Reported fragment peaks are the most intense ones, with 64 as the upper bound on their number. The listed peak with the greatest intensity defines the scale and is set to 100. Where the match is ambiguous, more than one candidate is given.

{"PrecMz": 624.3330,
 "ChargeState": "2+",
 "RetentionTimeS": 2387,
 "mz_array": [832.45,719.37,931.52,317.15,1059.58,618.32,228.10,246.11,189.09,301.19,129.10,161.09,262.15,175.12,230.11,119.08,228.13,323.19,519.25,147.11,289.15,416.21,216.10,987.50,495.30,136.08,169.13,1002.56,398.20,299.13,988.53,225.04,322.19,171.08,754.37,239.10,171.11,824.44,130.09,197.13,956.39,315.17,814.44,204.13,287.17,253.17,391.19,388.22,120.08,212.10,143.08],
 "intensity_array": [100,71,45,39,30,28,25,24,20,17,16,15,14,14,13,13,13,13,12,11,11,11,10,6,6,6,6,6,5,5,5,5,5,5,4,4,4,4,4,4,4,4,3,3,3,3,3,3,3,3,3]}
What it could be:
- TSGAVLTVQESR, 99%
Mods: none
Chemical formula: C51H90N16O20
Calculated mass: 1246.6517 Da
Protein: K Homology domain-containing protein (A0A3Q7I161)
Position in protein: 132-143
Species: Solanum lycopersicum
Measured neutral mass: 1246.651 Da
Stretches of unproven order: T1-S2
Annotation: 161.09 is a2; 171.08 is b2-H2O; 171.11 is int AV; 175.12 is y1; 189.09 is b2; 216.10 is int SGA; 228.10 is b3-H2O; 228.13 is int VQ; 246.11 is b3; 262.15 is y2; 289.15 is a4; 299.13 is b4-H2O; 315.17 is int SGAV; 317.15 is b4; 388.22 is a5; 391.19 is y3; 398.20 is b5-H2O; 416.21 is b5; 519.25 is y4; 618.32 is y5; 719.37 is y6; 814.44 is y7-H2O; 832.45 is y7; 931.52 is y8; 1002.56 is y9; 1059.58 is y10

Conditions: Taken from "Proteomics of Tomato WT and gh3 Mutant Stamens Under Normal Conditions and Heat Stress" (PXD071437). The sample analysed here came from Solanum lycopersicum. Recorded for this sample: strain: Micro-Tom; material: stamens from 10 mm floral buds. Digestion of the proteins employed trypsin. The instrument was Q Exactive.